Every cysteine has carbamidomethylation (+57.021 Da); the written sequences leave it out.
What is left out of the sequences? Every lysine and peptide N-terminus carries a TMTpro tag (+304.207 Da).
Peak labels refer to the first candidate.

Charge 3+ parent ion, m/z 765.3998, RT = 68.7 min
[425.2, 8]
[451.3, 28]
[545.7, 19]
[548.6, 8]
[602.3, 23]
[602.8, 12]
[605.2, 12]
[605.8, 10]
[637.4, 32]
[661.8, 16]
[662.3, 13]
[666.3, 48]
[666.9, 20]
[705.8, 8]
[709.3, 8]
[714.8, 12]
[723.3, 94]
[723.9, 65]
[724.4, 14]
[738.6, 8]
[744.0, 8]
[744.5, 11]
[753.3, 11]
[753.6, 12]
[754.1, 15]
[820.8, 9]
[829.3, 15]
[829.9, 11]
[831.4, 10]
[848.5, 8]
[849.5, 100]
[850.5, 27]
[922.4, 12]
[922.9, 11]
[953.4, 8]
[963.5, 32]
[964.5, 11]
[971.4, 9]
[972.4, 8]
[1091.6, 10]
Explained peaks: 425.2 y4^2+; 451.3 y1; 545.7 b6^2+; 602.3 b7^2+; 637.4 y2; 666.3 b8^2+; 723.3 b9^2+; 829.3 b11^2+; 831.4 b4; 849.5 y4; 850.5 y4 isotope; 963.5 y5; 964.5 y5 isotope; 1091.6 y6
Assignment: EHIM(ox)QMLQNPDWK (prob. 50%); EHIMQM(ox)LQNPDWK (prob. 50%)
Localization is not certain.
Protein match: Importin-5 (IPO5, O00410)

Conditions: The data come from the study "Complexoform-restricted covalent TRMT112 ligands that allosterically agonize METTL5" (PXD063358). The sample was sourced from Homo sapiens. The sample: strain: Ramos; material: cells; extract: streptavidin enrichment of probe-labelled proteins (protein-directed ABPP); method: TMT multiplex, MS3, Orbitrap; multiplexed conditions: DMSO or competitors FWG-1A, FWG-1B, FWG-2A, FWG-2B (50 µM, 3 h) followed by alkyne probes FWG-3A, FWG-3B, FWG-4A, FWG-4B (10 µM, 1 h); fraction: 08. Peptides were produced with trypsin as the protease. Tandem mass spectra were obtained by CID. Expect fragment mass errors of up to 0.5 m/z.